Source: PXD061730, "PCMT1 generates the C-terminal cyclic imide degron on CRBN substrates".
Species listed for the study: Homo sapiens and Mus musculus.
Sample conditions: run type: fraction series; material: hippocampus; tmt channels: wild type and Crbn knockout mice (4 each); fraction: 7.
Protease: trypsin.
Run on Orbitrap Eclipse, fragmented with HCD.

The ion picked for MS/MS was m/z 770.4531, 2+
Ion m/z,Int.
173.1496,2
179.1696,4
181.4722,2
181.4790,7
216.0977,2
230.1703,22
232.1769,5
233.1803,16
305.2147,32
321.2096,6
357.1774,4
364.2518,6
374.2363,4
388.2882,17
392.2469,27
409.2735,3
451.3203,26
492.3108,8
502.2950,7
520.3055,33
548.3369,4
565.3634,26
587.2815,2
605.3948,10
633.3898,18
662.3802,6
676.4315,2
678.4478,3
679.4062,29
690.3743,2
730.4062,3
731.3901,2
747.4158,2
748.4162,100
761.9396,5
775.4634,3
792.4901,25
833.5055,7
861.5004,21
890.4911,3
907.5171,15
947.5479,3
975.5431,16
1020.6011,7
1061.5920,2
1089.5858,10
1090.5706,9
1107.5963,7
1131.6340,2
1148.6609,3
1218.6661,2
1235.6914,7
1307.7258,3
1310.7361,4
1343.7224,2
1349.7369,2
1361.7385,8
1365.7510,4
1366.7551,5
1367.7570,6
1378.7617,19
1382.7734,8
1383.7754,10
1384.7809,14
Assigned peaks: 451.3203 = y1 +K[+304.2071] | 565.3634 = y2 +N | 679.4062 = y3 +N | 792.4901 = y4 +I | 907.5171 = y5 +D | 1020.6011 = y6 +L | 1148.6609 = y7 +Q | 392.2469 = b1 +[+304.2071]-S | 520.3055 = b2 +Q | 633.3898 = b3 +L | 748.4162 = b4 +D | 861.5004 = b5 +I | 975.5431 = b6 +N | 1089.5858 = b7 +N | 548.3369 = y2-17 | 662.3802 = y3-17 | 775.4634 = y4-17 | 890.4911 = y5-17 | 1131.6340 = y7-17 | 502.2950 = b2-18 | 730.4062 = b4-18 | 731.3901 = b4-17 | 364.2518 = a1 | 492.3108 = a2 | 605.3948 = a3 | 833.5055 = a5 | 947.5479 = a6 | 1061.5920 = a7 | 761.9396 = prec-17(2+) | 357.1774 = internal-QLD | 305.2147 = tag ion
Plausible peptides:
#1 [+304.2071]-SQLDINNK[+304.2071] [99%]
Modifications: a TMTpro tag on the N-terminus and a TMTpro tag on K8
Molecular formula: C54[13C]14H116N14[15N]4O21
Calculated monoisotopic mass: 1538.8914 Da
Precursor error: +0.2 ppm
Matched intensity: 68%
Cleavages seen: 7 of 7
Measured neutral mass: 1538.892 Da